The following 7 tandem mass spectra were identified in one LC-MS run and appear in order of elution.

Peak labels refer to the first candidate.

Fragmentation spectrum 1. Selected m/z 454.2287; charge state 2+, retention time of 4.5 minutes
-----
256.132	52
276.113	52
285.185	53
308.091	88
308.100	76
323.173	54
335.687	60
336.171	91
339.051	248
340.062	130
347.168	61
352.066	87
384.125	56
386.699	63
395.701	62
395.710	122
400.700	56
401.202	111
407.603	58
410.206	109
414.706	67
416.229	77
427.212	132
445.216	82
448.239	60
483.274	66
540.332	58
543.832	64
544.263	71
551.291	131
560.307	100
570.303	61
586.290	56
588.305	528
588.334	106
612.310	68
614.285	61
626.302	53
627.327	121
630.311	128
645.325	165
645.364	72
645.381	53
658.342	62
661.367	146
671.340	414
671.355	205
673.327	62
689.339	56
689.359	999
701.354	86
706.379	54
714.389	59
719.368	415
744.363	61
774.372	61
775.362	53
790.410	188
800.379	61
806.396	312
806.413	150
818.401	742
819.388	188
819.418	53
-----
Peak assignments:
689.359: b7
818.401: b8
588.305: b6
719.368: y7
671.340: b7-H2O
806.396: y8
790.410: a8
661.367: a7
630.311: y6-H2O
336.171: b7-H2O++
701.354: y7-H2O
445.216: p-H2O++
416.229: b4
570.303: b6-H2O
800.379: b8-H2O
400.700: b8-H2O++
Proposed peptides:
1) TSARATTEA - high, 99%
Chemical formula: C35H62N12O16
Theoretical neutral mass: 906.4407 Da
Bond coverage: 6 of 8
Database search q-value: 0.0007
Stretches of unproven order: A3-R4, A5-T6

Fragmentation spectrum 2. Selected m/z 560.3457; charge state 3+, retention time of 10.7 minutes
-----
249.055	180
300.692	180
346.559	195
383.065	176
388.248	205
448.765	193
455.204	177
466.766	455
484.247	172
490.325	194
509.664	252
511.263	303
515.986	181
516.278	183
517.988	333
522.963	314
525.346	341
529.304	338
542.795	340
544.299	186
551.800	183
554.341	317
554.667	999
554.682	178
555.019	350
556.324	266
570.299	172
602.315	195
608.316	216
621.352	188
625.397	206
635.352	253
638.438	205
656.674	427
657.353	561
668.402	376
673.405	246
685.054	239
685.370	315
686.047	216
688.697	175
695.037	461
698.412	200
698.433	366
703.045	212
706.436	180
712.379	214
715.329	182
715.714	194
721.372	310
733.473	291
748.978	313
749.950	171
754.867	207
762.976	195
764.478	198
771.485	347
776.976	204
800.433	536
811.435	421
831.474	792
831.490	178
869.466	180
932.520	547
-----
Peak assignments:
554.667: p-NH3+++
668.402: y11++
525.346: y4
554.341: p-H2O+++
388.248: y6++
638.438: y5
Proposed peptides:
1) KSKNGIYLHLKKLH - fairly high, 90%
Chemical formula: C78H131N23O18
Theoretical neutral mass: 1678.0042 Da
Bond coverage: 4 of 13
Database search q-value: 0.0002
Stretches of unproven order: K1-K3, N4-L8, K11-H14
Probably mixed in: STTTGHLIYK, 2+, precursor 560.80. Ions: y5 673.405, b8 811.435, y7 831.474, y8 932.520

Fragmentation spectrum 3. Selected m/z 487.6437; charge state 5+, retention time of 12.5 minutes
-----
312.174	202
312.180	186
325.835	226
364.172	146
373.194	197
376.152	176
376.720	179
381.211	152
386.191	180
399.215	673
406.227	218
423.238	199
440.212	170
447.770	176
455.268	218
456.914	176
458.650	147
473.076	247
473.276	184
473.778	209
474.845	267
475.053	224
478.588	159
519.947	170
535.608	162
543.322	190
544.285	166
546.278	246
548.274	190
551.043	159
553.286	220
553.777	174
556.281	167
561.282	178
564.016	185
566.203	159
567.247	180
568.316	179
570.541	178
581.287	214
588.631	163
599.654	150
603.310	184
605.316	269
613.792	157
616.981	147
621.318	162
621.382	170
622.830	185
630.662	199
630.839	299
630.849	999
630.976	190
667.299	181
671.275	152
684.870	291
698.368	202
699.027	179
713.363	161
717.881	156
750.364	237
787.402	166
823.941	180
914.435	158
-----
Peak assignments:
399.215: y3
474.845: p-CH4SO^5
546.278: y4
750.364: y6
325.835: y8+++
581.287: b15+++
630.662: y15+++
312.180: y2
613.792: y10++
Proposed peptides:
1) GPSRM(ox)KPFKYNHPQGFFSHR - fairly high, 90%
Chemical formula: C111H160N34O27S
Theoretical neutral mass: 2433.1913 Da
Bond coverage: 8 of 19
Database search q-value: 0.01
Stretches of unproven order: G1-M5, K6-Y10, N11-H12, P13-Q14, H19-R20

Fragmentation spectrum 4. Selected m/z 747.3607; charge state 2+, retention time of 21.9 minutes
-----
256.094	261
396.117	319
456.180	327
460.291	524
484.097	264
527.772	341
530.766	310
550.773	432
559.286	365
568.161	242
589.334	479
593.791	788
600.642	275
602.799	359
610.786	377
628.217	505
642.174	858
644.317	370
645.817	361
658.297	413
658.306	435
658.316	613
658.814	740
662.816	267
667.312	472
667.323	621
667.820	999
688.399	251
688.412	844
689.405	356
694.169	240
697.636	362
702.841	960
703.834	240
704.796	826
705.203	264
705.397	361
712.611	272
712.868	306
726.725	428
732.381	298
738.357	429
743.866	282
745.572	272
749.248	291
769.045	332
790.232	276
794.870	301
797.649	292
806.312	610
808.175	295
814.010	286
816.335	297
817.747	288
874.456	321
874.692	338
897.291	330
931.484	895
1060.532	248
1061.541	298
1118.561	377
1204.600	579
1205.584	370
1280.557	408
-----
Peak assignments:
702.841: b13++
931.484: b8
593.791: b11-H2O++
658.814: b12-NH3++
658.316: b12-H2O++
806.312: y8
1204.600: b11
460.291: b4
589.334: b5
667.312: b12++
550.773: b10-NH3++
738.357: p-H2O++
559.286: b10++
602.799: b11++
530.766: b9++
1061.541: b9 isotope
688.399: b6
1060.532: b9
Proposed peptides:
1) KAFLEVNEEGSEAA - high, 99%
Chemical formula: C64H100N16O25
Theoretical neutral mass: 1492.7046 Da
Bond coverage: 9 of 13
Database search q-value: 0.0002
Stretches of unproven order: K1-L4, N7-E8

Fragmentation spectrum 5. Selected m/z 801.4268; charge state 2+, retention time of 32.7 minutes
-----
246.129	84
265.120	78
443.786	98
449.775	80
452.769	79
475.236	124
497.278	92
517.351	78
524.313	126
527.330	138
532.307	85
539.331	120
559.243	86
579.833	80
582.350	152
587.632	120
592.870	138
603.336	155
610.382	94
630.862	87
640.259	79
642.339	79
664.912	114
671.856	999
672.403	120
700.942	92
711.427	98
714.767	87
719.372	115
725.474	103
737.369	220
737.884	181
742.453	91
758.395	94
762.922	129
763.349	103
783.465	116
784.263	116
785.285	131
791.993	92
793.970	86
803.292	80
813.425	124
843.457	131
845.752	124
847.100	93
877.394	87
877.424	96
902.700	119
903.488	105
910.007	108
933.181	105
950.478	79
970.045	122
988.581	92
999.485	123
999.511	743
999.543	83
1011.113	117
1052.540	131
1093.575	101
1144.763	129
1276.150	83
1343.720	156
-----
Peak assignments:
671.856: y11++
999.511: y8
737.369: y12++
603.336: b5
524.313: y4
475.236: internal MPFV
719.372: b12-H2O++
Proposed peptides:
1) KMPFVPTNYYTLK - fairly high, 90%
Chemical formula: C77H116N16O19S
Theoretical neutral mass: 1600.8323 Da
Bond coverage: 4 of 12
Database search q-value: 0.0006
Stretches of unproven order: P3-V5, P6-Y9, Y10-K13

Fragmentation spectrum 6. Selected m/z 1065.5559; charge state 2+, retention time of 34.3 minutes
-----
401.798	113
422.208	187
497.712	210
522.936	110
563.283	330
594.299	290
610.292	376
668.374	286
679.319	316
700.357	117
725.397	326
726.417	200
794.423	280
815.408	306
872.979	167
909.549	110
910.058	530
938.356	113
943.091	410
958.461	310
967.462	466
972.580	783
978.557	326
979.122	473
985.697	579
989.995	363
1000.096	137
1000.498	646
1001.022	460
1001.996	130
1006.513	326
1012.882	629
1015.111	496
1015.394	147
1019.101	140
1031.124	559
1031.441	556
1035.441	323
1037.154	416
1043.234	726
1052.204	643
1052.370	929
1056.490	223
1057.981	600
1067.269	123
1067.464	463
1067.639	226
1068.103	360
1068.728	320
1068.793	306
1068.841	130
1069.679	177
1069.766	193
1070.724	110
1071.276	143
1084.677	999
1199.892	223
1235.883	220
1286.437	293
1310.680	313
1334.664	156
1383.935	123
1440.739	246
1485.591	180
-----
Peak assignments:
1001.022: y19-H2O++
563.283: b6
725.397: y7
1006.513: b9
1310.680: y12
668.374: y6
1334.664: b12
Proposed peptides:
1) (pyro)-QGSPPLKEWQSLAGPHSSKL - fairly high, 90%
Chemical formula: C96H148N26O29
Theoretical neutral mass: 2129.0906 Da
Bond coverage: 6 of 19
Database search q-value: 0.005
Stretches of unproven order: Q1-L6, K7-E8, Q10-L12, P15-L20

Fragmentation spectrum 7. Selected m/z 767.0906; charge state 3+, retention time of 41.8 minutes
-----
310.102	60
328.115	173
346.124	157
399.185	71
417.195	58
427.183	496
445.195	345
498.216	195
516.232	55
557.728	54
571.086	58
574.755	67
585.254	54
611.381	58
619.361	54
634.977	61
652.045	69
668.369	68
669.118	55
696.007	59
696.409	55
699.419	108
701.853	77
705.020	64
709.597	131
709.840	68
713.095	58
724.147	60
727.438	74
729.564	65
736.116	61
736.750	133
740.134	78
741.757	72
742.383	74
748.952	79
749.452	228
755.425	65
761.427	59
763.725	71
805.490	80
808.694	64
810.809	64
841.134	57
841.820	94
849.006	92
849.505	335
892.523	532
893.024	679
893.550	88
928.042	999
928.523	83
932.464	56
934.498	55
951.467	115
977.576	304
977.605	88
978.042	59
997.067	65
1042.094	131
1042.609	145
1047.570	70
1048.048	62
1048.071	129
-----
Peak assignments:
928.042: y17++
893.024: y16++ isotope
892.523: y16++
427.183: b4-H2O
445.195: b4
977.576: y18++
498.216: b5-H2O
328.115: b3-H2O
346.124: b3
1042.094: y19++
1048.071: b19-NH3++ isotope
699.419: y12++
849.006: y15++
805.490: y14++
748.952: y13++
742.383: b14-NH3++
1047.570: b19-NH3++
761.427: p-NH3+++
417.195: a4
516.232: b5
585.254: b6-H2O
Proposed peptides:
1) ESEVASSLVLERSLNRVQLLG - fairly high, 90%
Chemical formula: C98H171N29O34
Theoretical neutral mass: 2298.2543 Da
Bond coverage: 8 of 20
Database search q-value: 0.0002
Stretches of unproven order: E1-S2, L10-G21

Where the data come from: The sample was sourced from Mus musculus. Recorded for this sample: material: liver; extract: endogenous peptide extract. Which protease was used? None; the peptides were measured undigested. The instrument used was timsTOF HT.